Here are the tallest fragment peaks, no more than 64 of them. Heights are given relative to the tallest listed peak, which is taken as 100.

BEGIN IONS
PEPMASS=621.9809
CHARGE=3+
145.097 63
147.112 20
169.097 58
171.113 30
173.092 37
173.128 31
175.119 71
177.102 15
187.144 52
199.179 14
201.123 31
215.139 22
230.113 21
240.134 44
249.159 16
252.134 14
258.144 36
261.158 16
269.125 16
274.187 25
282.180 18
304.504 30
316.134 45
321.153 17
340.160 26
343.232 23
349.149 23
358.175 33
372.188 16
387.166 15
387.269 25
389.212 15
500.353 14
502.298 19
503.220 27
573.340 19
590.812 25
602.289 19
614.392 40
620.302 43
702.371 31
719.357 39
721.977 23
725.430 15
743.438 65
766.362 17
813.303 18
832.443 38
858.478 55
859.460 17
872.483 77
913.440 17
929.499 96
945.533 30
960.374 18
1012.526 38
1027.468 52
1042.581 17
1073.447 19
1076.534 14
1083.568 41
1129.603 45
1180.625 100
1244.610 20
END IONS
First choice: TAGGAYVPAM[Oxidation]ADENIIVR
Confidence in the match: 99%
Competing matches: nothing close
Modifications: oxidation on M10
Formula: C80H130N22O27S
Mass error: +0.7 ppm
Bonds covered: 13 of 17
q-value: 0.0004
From protein: Methylcrotonoyl-CoA carboxylase beta chain, mitochondrial (MCCC2, Q9HCC0)
Termini: one end was not made by the enzyme
Explained peaks:
a2 145.097
b2 173.092
y1 175.119
b3 230.113
b4-H2O 269.125
y2 274.187
int PAM[Oxidation] 316.134
b5-H2O 340.160
int GGAY 349.149
b5 358.175
int PAM[Oxidation]A 387.166
y3 387.269
y4 500.353
b6-H2O 503.220
b7-H2O 602.289
y5 614.392
b7 620.302
y6-H2O 725.430
y6 743.438
y7 858.478
y8 929.499
y9 1076.534
y11-CH4SO 1180.625
y11 1244.610

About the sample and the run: In terms of species, the sample is from Homo sapiens. Sample conditions: material: cells; extract: streptavidin pull-down of biotinylated proteins. The proteins had been digested by trypsin. Which instrument? Q Exactive HF. The peak lists were processed by MaxQuant, which moves fragments of known charge to their 1+ m/z.